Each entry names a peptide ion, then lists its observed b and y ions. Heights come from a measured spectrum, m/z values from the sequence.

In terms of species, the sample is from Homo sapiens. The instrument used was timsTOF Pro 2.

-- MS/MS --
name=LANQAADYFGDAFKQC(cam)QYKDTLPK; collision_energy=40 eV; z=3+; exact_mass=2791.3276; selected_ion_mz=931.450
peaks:
Mz 458.297, i 58, id y4
Mz 498.267, i 54, id b5
Mz 701.419, i 32, id y6
Mz 847.394, i 92, id b8
Mz 899.943, i 95, id y15++
Mz 1055.009, i 56, id y17++
Mz 1148.041, i 87, id y19++
Mz 1183.560, i 77, id y20++
Mz 1247.589, i 100, id y21++
Mz 1323.618, i 79, id b23++

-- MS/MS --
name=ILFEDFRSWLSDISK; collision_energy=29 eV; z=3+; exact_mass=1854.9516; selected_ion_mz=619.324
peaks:
Mz 347.229, i 9, id y3
Mz 374.244, i 12, id b3
Mz 462.256, i 24, id y4
Mz 546.296, i 10, id y9++
Mz 549.288, i 9, id y5
Mz 597.801, i 14, id b9++
Mz 618.313, i 16, id b5
Mz 619.830, i 11, id y10++
Mz 662.372, i 15, id y6
Mz 677.344, i 13, id y11++
Mz 741.865, i 18, id y12++
Mz 815.399, i 100, id y13++
Mz 871.941, i 14, id y14++

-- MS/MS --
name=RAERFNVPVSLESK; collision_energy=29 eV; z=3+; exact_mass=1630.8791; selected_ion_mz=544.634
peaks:
Mz 234.145, i 67, id y2
Mz 282.155, i 12, id y5++
Mz 357.188, i 18, id b3
Mz 363.187, i 13, id y3
Mz 380.216, i 30, id y7++
Mz 387.704, i 30, id b6++
Mz 437.238, i 25, id b7++
Mz 486.772, i 24, id y9++
Mz 535.299, i 42, id b9++
Mz 560.306, i 21, id y10++
Mz 563.304, i 12, id y5
Mz 578.815, i 98, id b10++
Mz 635.357, i 94, id b11++
Mz 660.358, i 38, id b5
Mz 699.878, i 100, id b12++
Mz 738.396, i 16, id y13++
Mz 743.394, i 55, id b13++
Mz 759.425, i 14, id y7
Mz 774.401, i 10, id b6
Mz 970.522, i 10, id b8
Mz 972.536, i 21, id y9
Mz 1119.604, i 19, id y10
Mz 1269.706, i 10, id b11
Mz 1475.785, i 2, id y13

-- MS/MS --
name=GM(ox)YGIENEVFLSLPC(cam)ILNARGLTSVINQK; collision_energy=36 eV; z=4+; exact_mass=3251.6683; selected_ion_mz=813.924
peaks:
Mz 368.127, i 35, id b3
Mz 425.149, i 29, id b4
Mz 502.298, i 28, id y4
Mz 538.233, i 24, id b5
Mz 558.330, i 34, id y10++
Mz 601.367, i 41, id y5
Mz 650.870, i 47, id y12++
Mz 688.399, i 18, id y6
Mz 707.412, i 78, id y13++
Mz 763.954, i 36, id y14++
Mz 781.319, i 40, id b7
Mz 789.446, i 23, id y7
Mz 843.970, i 25, id y15++
Mz 892.496, i 100, id y16++
Mz 910.361, i 25, id b8
Mz 949.038, i 33, id y17++
Mz 992.554, i 39, id y18++
Mz 1009.430, i 27, id b9
Mz 1049.096, i 32, id y19++
Mz 1122.630, i 32, id y20++
Mz 1156.498, i 17, id b10
Mz 1356.614, i 24, id b12
Mz 1469.698, i 48, id b13

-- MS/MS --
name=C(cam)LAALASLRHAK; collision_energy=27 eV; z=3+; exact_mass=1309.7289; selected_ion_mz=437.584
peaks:
Mz 218.150, i 20, id y2
Mz 274.122, i 29, id b2
Mz 345.159, i 44, id b3
Mz 355.209, i 53, id y3
Mz 356.217, i 9, id y6++
Mz 391.735, i 46, id y7++
Mz 416.196, i 47, id b4
Mz 448.277, i 57, id y8++
Mz 478.771, i 53, id b9++
Mz 483.796, i 52, id y9++
Mz 511.310, i 72, id y4
Mz 519.314, i 58, id y10++
Mz 575.856, i 33, id y11++
Mz 600.317, i 20, id b6
Mz 624.394, i 37, id y5
Mz 711.426, i 98, id y6
Mz 782.463, i 100, id y7
Mz 895.547, i 52, id y8
Mz 966.584, i 37, id y9
Mz 1037.621, i 37, id y10